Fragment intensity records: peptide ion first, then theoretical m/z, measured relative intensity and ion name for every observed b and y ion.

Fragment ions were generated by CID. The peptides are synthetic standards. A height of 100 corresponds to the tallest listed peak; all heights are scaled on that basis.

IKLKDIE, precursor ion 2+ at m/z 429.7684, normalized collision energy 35
148.060 9 = y1 / 242.186 20 = b2
261.145 14 = y2 / 299.700 6 = b5^2
355.270 8 = b3 / 356.242 11 = b6^2
373.226 31 = y6^2 / 376.171 3 = y3
483.365 5 = b4 / 504.266 8 = y4
598.392 19 = b5 / 617.350 100 = y5
711.476 21 = b6 / 745.445 9 = y6

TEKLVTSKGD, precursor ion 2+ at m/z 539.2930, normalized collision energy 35
191.066 2 = y2 / 231.098 5 = b2
286.176 1 = b5^2 / 303.658 1 = y6^2
319.161 13 = y3 / 359.193 21 = b3
360.200 5 = y7^2 / 406.193 13 = y4
424.248 99 = y8^2 / 444.263 24 = b8^2
472.277 67 = b4 / 488.769 6 = y9^2
507.241 100 = y5 / 571.345 44 = b5
606.309 87 = y6 / 672.393 11 = b6
719.393 80 = y7 / 759.425 21 = b7
847.488 30 = y8 / 887.520 11 = b8

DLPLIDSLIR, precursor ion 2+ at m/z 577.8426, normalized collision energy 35
229.118 2 = b2 / 288.203 2 = y2
401.287 2 = y3 / 439.255 3 = b4
463.787 100 = y8^2 / 488.319 3 = y4
552.339 6 = b5 / 603.346 9 = y5
667.366 2 = b6 / 716.430 4 = y6
754.398 1 = b7 / 829.514 1 = y7
867.482 2 = b8 / 926.567 9 = y8
980.566 2 = b9

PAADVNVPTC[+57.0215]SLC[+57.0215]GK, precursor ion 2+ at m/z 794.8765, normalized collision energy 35
355.161 10 = b4 / 364.165 2 = y3
454.230 7 = b5 / 477.249 1 = y4
564.281 2 = y5 / 568.273 6 = b6
667.341 29 = b7 / 724.312 2 = y6
825.359 1 = y7 / 922.412 100 = y8
1021.481 12 = y9 / 1135.523 21 = y10
1225.588 1 = b12 / 1234.592 7 = y11
1349.619 3 = y12 / 1385.619 1 = b13
1420.656 2 = y13

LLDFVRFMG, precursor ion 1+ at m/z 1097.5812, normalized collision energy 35
342.202 2 = b3 / 510.249 2 = y4
588.339 2 = b5 / 609.318 2 = y5
744.440 16 = b6 / 756.386 100 = y6
871.413 5 = y7 / 891.509 5 = b7
984.497 2 = y8 / 1022.549 8 = b8

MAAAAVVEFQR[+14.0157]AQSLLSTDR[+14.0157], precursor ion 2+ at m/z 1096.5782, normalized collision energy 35
345.159 8 = b4 / 405.209 9 = y3
416.196 10 = b5 / 492.241 9 = y4
515.265 24 = b6 / 587.831 8 = y10^2
594.813 4 = b11^2 / 605.325 15 = y5
614.333 9 = b7 / 630.332 6 = b12^2
651.860 6 = y11^2 / 718.409 9 = y6
725.394 100 = y12^2 / 737.877 1 = b14^2
743.376 13 = b8 / 789.915 4 = y13^2
794.419 1 = b15^2 / 805.441 30 = y7
839.450 3 = y14^2 / 850.961 4 = b16^2
890.444 12 = b9 / 894.477 4 = b17^2
924.502 14 = y16^2 / 933.500 28 = y8
945.001 7 = b18^2 / 1004.537 83 = y9
1018.503 8 = b10 / 1031.058 5 = y19^2
1174.654 6 = y10 / 1188.619 25 = b11
1259.656 16 = b12 / 1387.715 28 = b13
1449.781 2 = y12 / 1474.747 9 = b14
1587.831 34 = b15 / 1700.915 35 = b16
1787.947 5 = b17

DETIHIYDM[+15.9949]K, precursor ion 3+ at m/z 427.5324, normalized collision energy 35
245.077 26 = b2 / 294.148 20 = y2
298.637 2 = b5^2 / 343.165 5 = y5^2
346.124 4 = b3 / 409.175 25 = y3
411.694 18 = y6^2 / 468.236 16 = y7^2
494.225 8 = b8^2 / 518.760 100 = y8^2
572.238 4 = y4 / 583.282 4 = y9^2
596.267 2 = b5 / 685.323 3 = y5

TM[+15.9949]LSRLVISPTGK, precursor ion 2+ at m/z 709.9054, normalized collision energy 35
204.134 2 = y2 / 249.090 1 = b2
305.182 4 = y3 / 359.699 2 = b6^2
362.174 2 = b3 / 402.235 30 = y4
407.755 1 = y8^2 / 449.206 2 = b4
465.776 2 = b8^2 / 489.267 61 = y5
509.292 3 = b9^2 / 529.322 3 = y10^2
557.818 2 = b10^2 / 585.864 5 = y11^2
602.351 22 = y6 / 605.308 6 = b5
608.342 1 = b11^2 / 636.853 5 = b12^2
659.382 5 = y12^2 / 701.419 100 = y7
718.392 3 = b6 / 814.503 5 = y8
817.460 19 = b7 / 930.544 64 = b8
970.604 1 = y9 / 1017.576 39 = b9
1057.636 4 = y10 / 1170.720 5 = y11
1215.677 6 = b11 / 1272.698 10 = b12

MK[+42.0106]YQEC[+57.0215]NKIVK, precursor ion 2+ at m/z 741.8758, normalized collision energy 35
246.181 8 = y2 / 302.153 30 = b2
359.265 8 = y3 / 465.217 22 = b3
487.360 4 = y4 / 498.699 1 = b7^2
562.747 5 = b8^2 / 591.303 24 = y9^2
593.275 8 = b4 / 601.403 7 = y5
619.289 14 = b9^2 / 668.823 6 = b10^2
676.356 26 = y10^2 / 722.318 12 = b5
761.434 21 = y6 / 882.348 6 = b6
890.476 35 = y7 / 996.391 9 = b7
1018.535 35 = y8 / 1124.486 13 = b8
1181.598 100 = y9 / 1237.570 41 = b9
1336.639 39 = b10 / 1351.704 1 = y10

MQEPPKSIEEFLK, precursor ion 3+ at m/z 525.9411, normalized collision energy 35
260.106 43 = b2 / 356.178 5 = b6^2
389.149 26 = b3 / 407.265 5 = y3
433.237 7 = y7^2 / 486.202 2 = b4
497.284 12 = y8^2 / 536.308 7 = y4
545.811 7 = y9^2 / 583.254 5 = b5
585.279 7 = b10^2 / 594.337 100 = y10^2
658.858 98 = y11^2 / 665.350 17 = y5
711.349 5 = b6 / 715.355 50 = b12^2
722.888 95 = y12^2 / 778.435 5 = y6
865.467 12 = y7

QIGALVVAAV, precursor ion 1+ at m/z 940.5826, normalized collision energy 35
483.293 4 = b5 / 571.381 2 = y6
582.361 14 = b6 / 642.419 1 = y7
681.429 21 = b7 / 699.440 3 = y8
752.466 32 = b8 / 823.504 100 = b9

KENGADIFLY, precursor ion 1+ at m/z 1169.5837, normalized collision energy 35
372.188 1 = b3 / 442.234 2 = y3
500.246 9 = b5 / 555.318 3 = y4
615.273 36 = b6 / 728.357 36 = b7
875.426 43 = b8 / 912.446 1 = y8
988.510 100 = b9 / 1041.489 2 = y9

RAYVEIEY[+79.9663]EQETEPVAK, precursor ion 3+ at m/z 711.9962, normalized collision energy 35
218.150 5 = y2 / 272.160 2 = y5^2
317.218 1 = y3 / 366.706 2 = b6^2
391.209 3 = b3 / 414.271 82 = y4
431.227 6 = b7^2 / 451.235 12 = y8^2
490.277 12 = b4 / 515.756 6 = y9^2
543.314 32 = y5 / 552.742 33 = b8^2
617.263 39 = b9^2 / 619.320 32 = b5
637.271 18 = y10^2 / 644.361 63 = y6
681.292 40 = b10^2 / 701.792 9 = y11^2
732.404 34 = b6 / 745.814 59 = b11^2
758.334 11 = y12^2 / 773.404 52 = y7
796.337 49 = b12^2 / 822.856 4 = y13^2
860.859 44 = b13^2 / 861.446 100 = b7
872.390 6 = y14^2 / 901.463 22 = y8
909.385 9 = b14^2 / 958.919 44 = b15^2
989.440 3 = y16^2 / 994.438 96 = b16^2
1030.505 8 = y9 / 1104.476 18 = b8
1233.519 15 = b9 / 1273.535 3 = y10
1361.577 4 = b10 / 1720.710 3 = b13

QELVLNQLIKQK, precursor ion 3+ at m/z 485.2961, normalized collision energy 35
147.113 7 = y1 / 202.137 2 = y3^2
258.108 22 = b2 / 275.171 26 = y2
371.193 17 = b3 / 379.250 2 = y6^2
436.272 44 = y7^2 / 470.261 39 = b4
492.814 100 = y8^2 / 516.350 3 = y4
542.348 28 = y9^2 / 583.345 29 = b5
590.358 10 = b10^2 / 598.890 75 = y10^2
629.434 2 = y5 / 654.388 5 = b11^2
663.411 7 = y11^2 / 697.388 1 = b6
757.493 2 = y6 / 825.446 17 = b7
871.536 8 = y7 / 938.531 3 = b8
984.620 2 = y8